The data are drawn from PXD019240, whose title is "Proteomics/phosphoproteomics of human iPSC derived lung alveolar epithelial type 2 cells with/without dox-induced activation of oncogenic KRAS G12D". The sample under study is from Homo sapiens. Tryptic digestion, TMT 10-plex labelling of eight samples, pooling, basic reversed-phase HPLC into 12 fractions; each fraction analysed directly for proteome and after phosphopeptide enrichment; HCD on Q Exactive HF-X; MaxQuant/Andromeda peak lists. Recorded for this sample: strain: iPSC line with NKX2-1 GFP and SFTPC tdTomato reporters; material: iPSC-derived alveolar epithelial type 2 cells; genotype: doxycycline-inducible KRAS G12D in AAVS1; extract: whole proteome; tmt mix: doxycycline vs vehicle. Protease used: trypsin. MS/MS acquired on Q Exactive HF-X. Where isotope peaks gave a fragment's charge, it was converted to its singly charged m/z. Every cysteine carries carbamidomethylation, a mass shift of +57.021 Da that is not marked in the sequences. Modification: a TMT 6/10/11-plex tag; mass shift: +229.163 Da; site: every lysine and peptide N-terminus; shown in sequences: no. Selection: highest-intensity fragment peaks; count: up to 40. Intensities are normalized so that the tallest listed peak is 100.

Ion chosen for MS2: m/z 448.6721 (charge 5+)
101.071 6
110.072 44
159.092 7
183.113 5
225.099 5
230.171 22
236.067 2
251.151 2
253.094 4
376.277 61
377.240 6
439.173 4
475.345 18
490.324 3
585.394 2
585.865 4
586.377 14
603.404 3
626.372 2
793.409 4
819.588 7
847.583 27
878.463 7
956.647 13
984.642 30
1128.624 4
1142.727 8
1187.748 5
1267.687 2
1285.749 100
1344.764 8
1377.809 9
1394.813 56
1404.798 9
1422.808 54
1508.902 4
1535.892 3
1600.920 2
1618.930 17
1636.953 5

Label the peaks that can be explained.
Q immonium (101.07), H immonium (110.07), W immonium (159.09), DH-CO internal (225.10), tag ion (230.17), HL internal (251.15), DH internal (253.09), y1 (376.28), b1 (377.24), HWD internal (439.17), y2 (475.35), b2 (490.32), y3-H2O (585.39), b5²⁺ (585.87), y3-NH3 (586.38), y3 (603.40), a3 (819.59), b3 (847.58), a4 (956.65), b4 (984.64), b6 (1285.75), a7 (1394.81), b7-H2O (1404.80), b7 (1422.81), b8 (1535.89), b9-H2O (1618.93), b9 (1636.95)

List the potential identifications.
FLKHWDHLTQVK
ID confidence: almost certain

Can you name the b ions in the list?
b1, b2, b3, b4, b5, b6, b7, b8 and b9.

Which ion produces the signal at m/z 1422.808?
m/z 1422.808: b7, the first 7 residues (FLKHWDH), charge 1+.